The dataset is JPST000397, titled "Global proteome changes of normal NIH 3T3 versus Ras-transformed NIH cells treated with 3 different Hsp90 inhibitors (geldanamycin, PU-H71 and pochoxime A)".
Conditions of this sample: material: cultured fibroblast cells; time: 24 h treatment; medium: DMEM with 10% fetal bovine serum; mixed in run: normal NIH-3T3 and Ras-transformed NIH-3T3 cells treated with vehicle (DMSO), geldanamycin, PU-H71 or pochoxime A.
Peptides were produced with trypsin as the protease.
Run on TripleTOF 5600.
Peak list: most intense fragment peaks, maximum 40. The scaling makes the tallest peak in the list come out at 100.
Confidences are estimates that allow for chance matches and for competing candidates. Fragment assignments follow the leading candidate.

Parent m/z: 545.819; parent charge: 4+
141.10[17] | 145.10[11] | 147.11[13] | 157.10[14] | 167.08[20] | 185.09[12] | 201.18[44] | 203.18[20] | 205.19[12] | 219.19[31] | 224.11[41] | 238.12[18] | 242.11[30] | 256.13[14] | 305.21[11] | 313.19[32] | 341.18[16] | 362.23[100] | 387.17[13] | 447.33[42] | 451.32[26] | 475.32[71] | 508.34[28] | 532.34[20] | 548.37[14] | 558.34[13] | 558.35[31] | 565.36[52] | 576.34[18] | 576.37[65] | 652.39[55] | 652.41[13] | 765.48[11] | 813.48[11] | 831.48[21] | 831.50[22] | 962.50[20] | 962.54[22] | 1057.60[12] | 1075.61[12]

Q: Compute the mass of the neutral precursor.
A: Applying (m/z − 1.00728) × 4 yields 2179.247 Da.

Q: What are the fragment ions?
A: y(1) 451.32 | y(2) 508.34 | y(3) 565.36 | y(4) 652.39 | y(5) 765.48 | b(1) 362.23 | b(2) 475.32 | b(3) 576.37 | b(6) 831.50 | b(7) 962.54 | b(8) 1075.61 | b(3)-H2O 558.35 | b(6)-H2O 813.48 | b(8)-H2O 1057.60 | a(2) 447.33 | a(3) 548.37 | internal GV 157.10 | internal PS-H2O 167.08 | internal PS 185.09 | internal PTG-H2O 238.12 | internal PSG 242.11 | internal PTG 256.13 | internal PSGV 341.18 | internal PTGM 387.17

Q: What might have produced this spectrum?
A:
1. [iTRAQ8plex]-GLTPTGMLPSGVLSGGK[iTRAQ8plex] (confidence 99%)

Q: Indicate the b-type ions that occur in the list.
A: b1, b2, b3, b6, b7 and b8.

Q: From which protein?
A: Protein phosphatase 3 catalytic subunit alpha (Ppp3ca, P63328), residues 425 to 441.

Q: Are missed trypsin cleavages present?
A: No.

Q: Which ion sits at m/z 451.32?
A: m/z 451.32 = y(1); the last residue (K), charge 1+.